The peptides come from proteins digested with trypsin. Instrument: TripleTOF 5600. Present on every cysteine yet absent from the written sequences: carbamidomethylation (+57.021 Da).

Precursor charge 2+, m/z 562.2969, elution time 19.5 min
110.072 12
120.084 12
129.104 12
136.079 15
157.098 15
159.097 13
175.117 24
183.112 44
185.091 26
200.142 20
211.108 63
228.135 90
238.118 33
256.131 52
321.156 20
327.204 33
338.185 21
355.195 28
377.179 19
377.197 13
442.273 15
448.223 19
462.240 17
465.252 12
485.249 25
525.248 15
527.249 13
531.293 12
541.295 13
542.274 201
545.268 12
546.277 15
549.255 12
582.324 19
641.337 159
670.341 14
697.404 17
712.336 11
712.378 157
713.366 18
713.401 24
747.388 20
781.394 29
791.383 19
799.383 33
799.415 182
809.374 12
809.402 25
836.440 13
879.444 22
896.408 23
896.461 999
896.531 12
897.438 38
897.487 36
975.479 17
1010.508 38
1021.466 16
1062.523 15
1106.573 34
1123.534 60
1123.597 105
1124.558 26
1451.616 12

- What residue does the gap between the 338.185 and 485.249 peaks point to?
  The gap comes to 147.064. The residue that fits is phenylalanine (F), residue mass 147.068.

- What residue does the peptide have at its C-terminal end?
  The residue is arginine (R).

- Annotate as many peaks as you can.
  175.12 (y1); 338.19 (y2); 485.25 (y3); 542.27 (y4); 641.34 (y5); 712.38 (y6); 799.42 (y7); 896.46 (y8); 1010.51 (y9); 228.14 (b2); 582.32 (b6); 321.16 (y2-NH3); 525.25 (y4-NH3); 781.39 (y7-H2O); 879.44 (y8-NH3); 211.11 (b2-NH3); 465.25 (b5-H2O); 200.14 (a2); 1123.60 (prec); 129.10 (int(VG-CO)); 157.10 (int(VG)); 185.09 (int(PS)); 238.12 (int(PSA-H2O)); 256.13 (int(PSA)); 355.20 (int(PSAV)); 136.08 (immonium Y)

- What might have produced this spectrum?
  LNPSAVGFYR
Reliability: confident, 99%
Close rivals: none close